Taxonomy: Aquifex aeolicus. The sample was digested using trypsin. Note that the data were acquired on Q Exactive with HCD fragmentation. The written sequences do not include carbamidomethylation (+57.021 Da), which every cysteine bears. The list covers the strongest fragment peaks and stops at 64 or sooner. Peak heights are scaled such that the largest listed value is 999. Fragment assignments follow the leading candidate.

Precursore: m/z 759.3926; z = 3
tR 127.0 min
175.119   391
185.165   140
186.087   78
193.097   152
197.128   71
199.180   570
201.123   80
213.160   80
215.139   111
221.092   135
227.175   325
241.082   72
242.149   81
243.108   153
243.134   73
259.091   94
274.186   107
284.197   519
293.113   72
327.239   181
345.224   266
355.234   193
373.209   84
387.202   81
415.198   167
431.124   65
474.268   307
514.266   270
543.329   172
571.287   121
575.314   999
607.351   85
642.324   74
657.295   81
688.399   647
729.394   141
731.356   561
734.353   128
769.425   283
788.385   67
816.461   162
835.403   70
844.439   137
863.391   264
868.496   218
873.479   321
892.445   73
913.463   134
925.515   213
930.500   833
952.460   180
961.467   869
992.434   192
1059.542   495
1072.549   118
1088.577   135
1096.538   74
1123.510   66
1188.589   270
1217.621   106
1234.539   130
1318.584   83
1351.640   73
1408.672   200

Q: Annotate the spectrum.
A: 175.12 -> y1+, 274.19 -> y2+, 345.22 -> y3+, 474.27 -> y4+, 575.31 -> y5+, 688.40 -> y6+, 816.46 -> y7+, 873.48 -> y8+, 930.50 -> y9+, 1059.54 -> y10+, 1188.59 -> y11+, 1351.64 -> y12+, 1408.67 -> y13+, 961.47 -> y18++, 227.18 -> b2+, 284.20 -> b3+, 355.23 -> b4+, 769.43 -> b8+, 868.50 -> b9+, 925.52 -> b10+, 1088.58 -> b11+, 1217.62 -> b12+, 952.46 -> y18-H2O++, 199.18 -> a2+, 327.24 -> a4+, 186.09 -> int(GQ), 193.10 -> int(GY-CO), 197.13 -> int(LT-H2O), 215.14 -> int(LT), 221.09 -> int(GY), 241.08 -> int(EE-H2O), 242.15 -> int(QL), 243.11 -> int(GGQ), 259.09 -> int(EE), 293.11 -> int(YE), 415.20 -> int(PPGY), 514.27 -> int(PPGYV), 571.29 -> int(PPGYVG)

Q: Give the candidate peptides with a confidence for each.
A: LIGAPPGYVGYEEGGQLTEAVR (confidence 0.99)

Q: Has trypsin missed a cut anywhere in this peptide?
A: No, none.

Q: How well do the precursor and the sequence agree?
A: With a calculated m/z of 759.3901, the error comes to +3.3 ppm.